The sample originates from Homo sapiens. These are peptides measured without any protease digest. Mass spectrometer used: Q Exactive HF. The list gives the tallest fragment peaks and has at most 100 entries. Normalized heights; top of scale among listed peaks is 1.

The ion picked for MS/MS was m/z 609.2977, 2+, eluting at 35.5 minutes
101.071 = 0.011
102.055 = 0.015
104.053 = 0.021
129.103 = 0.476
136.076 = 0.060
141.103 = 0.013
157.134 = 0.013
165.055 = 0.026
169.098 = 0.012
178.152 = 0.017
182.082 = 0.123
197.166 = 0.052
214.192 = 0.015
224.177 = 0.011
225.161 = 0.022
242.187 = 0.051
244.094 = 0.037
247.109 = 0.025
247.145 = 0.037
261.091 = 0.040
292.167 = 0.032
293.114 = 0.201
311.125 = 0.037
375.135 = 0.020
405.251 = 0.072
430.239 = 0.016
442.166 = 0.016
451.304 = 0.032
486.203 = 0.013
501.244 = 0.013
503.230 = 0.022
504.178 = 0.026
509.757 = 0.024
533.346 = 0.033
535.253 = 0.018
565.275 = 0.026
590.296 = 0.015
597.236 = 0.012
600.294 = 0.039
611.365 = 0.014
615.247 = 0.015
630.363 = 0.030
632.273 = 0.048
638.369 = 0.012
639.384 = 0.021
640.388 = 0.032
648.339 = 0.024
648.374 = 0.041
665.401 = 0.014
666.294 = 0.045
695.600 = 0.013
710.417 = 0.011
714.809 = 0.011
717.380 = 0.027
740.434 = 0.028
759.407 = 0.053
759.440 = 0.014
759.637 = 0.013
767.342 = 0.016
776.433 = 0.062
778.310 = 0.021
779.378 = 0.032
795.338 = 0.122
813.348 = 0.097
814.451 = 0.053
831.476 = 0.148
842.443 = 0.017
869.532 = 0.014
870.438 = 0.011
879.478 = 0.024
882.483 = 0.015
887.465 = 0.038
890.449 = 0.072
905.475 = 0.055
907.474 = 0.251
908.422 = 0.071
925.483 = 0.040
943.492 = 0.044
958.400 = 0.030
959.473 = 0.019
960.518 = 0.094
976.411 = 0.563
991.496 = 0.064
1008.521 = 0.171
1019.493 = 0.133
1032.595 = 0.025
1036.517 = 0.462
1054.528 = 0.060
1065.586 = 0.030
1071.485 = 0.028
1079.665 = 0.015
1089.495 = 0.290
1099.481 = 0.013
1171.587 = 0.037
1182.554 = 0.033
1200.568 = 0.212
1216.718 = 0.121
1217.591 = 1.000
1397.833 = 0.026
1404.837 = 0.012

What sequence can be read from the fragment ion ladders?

The precursor ion (m/z 609.2977, charge 2+) has a neutral mass of 1216.581 Da.

y ladder (C-terminus first), start = water + proton (19.018):
y1 182.082: +163.064 = Y
y2 311.125: +129.043 = E
y3 442.166: +131.041 = M
y? 813.348: +371.182 = an open gap
y? 976.411: +163.063 = Y
y? 1089.495: +113.084 = L/I
Whole peptide (MH+) minus the last y ion: 128.09 = K

Reading the b ions from the N-terminus, with a proton (1.007) as the start:
b2 242.187: +241.180 = a gap (could be K + L/I, in either order)
b3 405.251: +163.064 = Y
b4 533.346: +128.095 = K
b5 648.374: +115.028 = D
b6 776.433: +128.059 = Q
b7 907.474: +131.041 = M
b8 1036.517: +129.043 = E
Spacing between the final b ion and MH+ minus water: 163.06 = Y

matched_peptide = KIYKDQMEY; calculated_mass = 1216.580 Da. The masses do not tell L from I, so that choice is not read from the ladders.

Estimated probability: 0.99
What each peak is:
- 182.082: y1
- 311.125: y2
- 442.166: y3
- 813.348: y6
- 976.411: y7
- 1089.495: y8
- 242.187: b2
- 405.251: b3
- 533.346: b4
- 648.374: b5
- 776.433: b6
- 907.474: b7
- 1036.517: b8
- 293.114: y2-H2O
- 795.338: y6-H2O
- 958.400: y7-H2O
- 1071.485: y8-H2O
- 224.177: b2-H2O
- 225.161: b2-NH3
- 630.363: b5-H2O
- 759.407: b6-NH3
- 890.449: b7-NH3
- 1019.493: b8-NH3
- 509.757: b8-H2O++
- 214.192: a2
- 879.478: a7
- 1008.521: a8
- 600.294: parent-H2O++
- 1217.591: parent
- 244.094: internal-DQ
- 261.091: internal-ME
- 292.167: internal-YK
- 375.135: internal-DQM
- 503.230: internal-KDQM
- 504.178: internal-DQME
- 535.253: internal-YKDQ
- 101.071: immonium Q
- 102.055: immonium E
- 104.053: immonium M
- 136.076: immonium Y